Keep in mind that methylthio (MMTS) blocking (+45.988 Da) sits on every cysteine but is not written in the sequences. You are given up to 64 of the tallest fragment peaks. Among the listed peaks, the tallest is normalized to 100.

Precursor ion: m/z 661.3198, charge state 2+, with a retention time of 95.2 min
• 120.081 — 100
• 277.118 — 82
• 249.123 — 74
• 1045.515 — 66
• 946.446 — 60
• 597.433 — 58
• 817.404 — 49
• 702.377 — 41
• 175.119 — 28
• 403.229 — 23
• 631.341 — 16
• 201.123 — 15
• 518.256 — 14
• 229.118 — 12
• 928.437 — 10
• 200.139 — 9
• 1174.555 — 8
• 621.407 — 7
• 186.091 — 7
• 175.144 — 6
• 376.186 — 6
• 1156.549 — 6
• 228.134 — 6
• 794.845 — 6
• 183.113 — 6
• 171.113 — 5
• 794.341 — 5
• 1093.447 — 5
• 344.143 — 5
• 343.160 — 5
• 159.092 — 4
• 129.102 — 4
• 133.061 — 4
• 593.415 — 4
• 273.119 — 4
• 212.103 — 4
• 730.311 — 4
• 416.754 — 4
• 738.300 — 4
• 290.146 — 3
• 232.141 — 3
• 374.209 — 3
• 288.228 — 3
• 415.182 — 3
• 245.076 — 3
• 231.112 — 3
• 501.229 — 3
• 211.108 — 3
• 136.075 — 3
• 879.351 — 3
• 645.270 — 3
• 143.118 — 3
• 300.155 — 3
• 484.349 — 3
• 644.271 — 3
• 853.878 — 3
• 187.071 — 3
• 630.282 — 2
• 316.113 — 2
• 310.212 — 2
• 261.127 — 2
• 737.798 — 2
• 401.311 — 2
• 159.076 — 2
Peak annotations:
mz,ion
120.081,Imm-F
159.076,internal DA-28
175.119,y1
187.071,internal DA
201.123,internal EV-28
211.108,internal EV-18
229.118,internal EV
245.076,internal ED
249.123,a2
273.119,y2-17
277.118,b2
290.146,y2
300.155,internal DAL
316.113,internal EDA
344.143,internal VED
376.186,b3
403.229,y3
415.182,internal VEDA
501.229,y4-17
518.256,y4
631.341,y5
702.377,y6
817.404,y7
928.437,y8-18
946.446,y8
1045.515,y9
1156.549,y10-18
1174.555,y10
Putative IDs:
1) FEVEDALDLDR (confidence 0.90)
Modified residues: none; Precursor error: +4.0 ppm; Share of listed intensity explained: 76%; Bond coverage: 10 of 10; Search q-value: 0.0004; Organism: Marchantia polymorpha

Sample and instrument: Sample species: Marchantia polymorpha. The peptides come from proteins digested with trypsin. The instrument was Orbitrap Exploris 480, and the fragmentation method was HCD.